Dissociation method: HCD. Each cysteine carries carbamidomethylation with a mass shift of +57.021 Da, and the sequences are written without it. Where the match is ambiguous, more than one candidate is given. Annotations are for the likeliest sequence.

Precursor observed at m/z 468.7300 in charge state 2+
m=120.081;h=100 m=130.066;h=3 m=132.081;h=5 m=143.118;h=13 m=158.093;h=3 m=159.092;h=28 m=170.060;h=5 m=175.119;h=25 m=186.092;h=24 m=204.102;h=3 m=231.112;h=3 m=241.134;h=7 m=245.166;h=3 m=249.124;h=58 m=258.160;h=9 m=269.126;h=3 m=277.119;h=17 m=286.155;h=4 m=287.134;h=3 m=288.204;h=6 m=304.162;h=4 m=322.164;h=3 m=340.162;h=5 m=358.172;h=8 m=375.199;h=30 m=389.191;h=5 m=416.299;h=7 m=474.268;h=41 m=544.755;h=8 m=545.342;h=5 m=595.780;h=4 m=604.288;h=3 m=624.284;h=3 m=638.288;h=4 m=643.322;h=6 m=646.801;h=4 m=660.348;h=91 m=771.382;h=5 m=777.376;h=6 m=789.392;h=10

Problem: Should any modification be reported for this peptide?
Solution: No modification to report.

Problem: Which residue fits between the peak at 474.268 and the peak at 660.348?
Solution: Subtraction gives 186.080, which matches the residue mass of tryptophan (W) (186.079).

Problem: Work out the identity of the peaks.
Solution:
175.119	y1
304.162	y2
375.199	y3
474.268	y4
660.348	y5
789.392	y6
277.119	b2
158.093	y1-17
286.155	y2-18
287.134	y2-17
358.172	y3-17
643.322	y5-17
322.164	y5-17^2
771.382	y6-18
249.124	a2
120.081	immonium F
159.092	immonium W

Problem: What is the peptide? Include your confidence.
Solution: FEWVAER
Reliability: 0.90

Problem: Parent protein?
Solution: Bifunctional phosphoribosylaminoimidazole carboxylase/phosphoribosylaminoimidazole succinocarboxamide synthetase (PAICS, P22234), residues 249 to 255.

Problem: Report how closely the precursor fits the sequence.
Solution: The m/z should be 468.7323 in theory, so the error is -5.0 ppm.

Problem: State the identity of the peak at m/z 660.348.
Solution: The m/z 660.348 peak is y5, meaning the last 5 residues (WVAER), charge 1+.